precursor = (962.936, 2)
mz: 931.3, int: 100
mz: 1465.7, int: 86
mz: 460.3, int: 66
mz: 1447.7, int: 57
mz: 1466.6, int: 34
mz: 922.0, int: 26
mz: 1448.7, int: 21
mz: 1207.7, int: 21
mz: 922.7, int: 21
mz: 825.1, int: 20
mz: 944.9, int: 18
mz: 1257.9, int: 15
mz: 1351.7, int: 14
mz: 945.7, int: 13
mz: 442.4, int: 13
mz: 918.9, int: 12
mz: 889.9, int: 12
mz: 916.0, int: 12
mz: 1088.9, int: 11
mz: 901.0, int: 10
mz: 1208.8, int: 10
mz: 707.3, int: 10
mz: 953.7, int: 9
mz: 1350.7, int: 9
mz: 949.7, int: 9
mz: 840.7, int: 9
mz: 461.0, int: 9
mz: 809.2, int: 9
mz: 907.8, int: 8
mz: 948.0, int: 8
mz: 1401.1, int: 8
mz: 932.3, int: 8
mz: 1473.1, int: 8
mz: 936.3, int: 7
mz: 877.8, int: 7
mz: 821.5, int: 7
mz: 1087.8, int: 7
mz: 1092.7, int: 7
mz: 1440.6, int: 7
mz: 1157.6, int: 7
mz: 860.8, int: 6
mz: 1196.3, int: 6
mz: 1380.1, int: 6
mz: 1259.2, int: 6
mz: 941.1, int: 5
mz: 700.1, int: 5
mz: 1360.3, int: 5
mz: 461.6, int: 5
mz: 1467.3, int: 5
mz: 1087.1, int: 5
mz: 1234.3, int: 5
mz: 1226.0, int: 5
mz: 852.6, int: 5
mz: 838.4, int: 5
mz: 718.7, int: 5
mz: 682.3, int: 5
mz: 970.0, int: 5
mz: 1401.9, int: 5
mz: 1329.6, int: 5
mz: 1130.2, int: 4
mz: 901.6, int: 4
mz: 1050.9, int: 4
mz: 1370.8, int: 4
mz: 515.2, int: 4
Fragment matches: 460.3 = y4; 821.5 = y7 +FVD; 1329.6 = y11; 825.1 = y14^2 +TM[+15.9949]A; 838.4 = b7; 1350.7 = b11; 1465.7 = b12 +D; 442.4 = y4-H2O; 707.3 = b6-H2O; 1447.7 = b12-H2O; 1448.7 = b12-H2O iso1; 1466.6 = b12 iso1
Possible peptides: {"EFTM[+15.9949]AEIEHFVDPSEK": "secure"}
Mods: oxidation on M4 | Chemical formula: C85H125N19O30S | Explained intensity: 38% | Backbone bonds with an ion: 6 of 15 | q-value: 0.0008 | Protein match: Glycine--tRNA ligase (GARS1, P41250) | Measured neutral mass: 1923.857 Da | Residues whose order the peaks leave open: E1-F2, T3-A5, E6-I7, E8-H9, F10-V11, P13-K16

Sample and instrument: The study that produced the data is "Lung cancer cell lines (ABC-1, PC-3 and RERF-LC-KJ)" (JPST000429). The sample under study is from Homo sapiens. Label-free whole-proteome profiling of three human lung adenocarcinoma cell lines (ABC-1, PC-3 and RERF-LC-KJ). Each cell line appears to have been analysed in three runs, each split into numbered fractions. Sample conditions: strain: PC-3; material: cells; health: lung adenocarcinoma. Digest: trypsin. Instrument: LTQ Orbitrap, CID. Fragment tolerance: 0.5 m/z.